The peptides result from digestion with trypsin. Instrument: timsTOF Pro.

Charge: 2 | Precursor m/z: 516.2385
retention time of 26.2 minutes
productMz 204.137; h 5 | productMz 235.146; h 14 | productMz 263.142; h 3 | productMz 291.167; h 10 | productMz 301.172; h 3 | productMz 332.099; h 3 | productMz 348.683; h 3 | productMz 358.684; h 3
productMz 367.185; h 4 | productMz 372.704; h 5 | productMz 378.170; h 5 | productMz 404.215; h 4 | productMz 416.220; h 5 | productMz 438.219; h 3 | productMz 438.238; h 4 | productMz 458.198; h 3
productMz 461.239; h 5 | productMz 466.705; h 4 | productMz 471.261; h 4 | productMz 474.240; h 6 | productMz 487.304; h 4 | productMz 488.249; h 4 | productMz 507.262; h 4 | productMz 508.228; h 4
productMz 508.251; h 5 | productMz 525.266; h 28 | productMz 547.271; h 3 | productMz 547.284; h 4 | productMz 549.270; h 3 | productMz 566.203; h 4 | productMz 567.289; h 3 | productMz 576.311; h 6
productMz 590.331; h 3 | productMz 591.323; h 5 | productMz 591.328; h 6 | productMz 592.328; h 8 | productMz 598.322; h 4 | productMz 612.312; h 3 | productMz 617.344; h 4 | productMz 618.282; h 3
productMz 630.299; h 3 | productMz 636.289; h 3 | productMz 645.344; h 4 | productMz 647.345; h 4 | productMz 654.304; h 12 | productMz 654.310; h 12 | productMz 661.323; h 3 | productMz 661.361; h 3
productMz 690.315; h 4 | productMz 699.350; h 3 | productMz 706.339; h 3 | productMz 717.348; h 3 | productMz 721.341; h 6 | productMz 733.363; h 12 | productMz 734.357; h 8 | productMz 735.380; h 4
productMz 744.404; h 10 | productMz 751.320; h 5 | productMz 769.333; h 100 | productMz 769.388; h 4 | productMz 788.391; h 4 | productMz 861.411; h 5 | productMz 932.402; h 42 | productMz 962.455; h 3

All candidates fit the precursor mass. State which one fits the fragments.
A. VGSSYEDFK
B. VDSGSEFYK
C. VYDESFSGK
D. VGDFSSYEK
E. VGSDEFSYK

VYDESFSGK, listed as C.

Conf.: 0.99
Peak labels: 204.14 = y2, 291.17 = y3, 438.24 = y4, 525.27 = y5, 654.31 = y6, 769.33 = y7, 932.40 = y8, 466.71 = y8(2+), 263.14 = b2, 378.17 = b3, 507.26 = y5-H2O, 636.29 = y6-H2O, 751.32 = y7-H2O, 458.20 = y8-NH3(2+), 235.15 = a2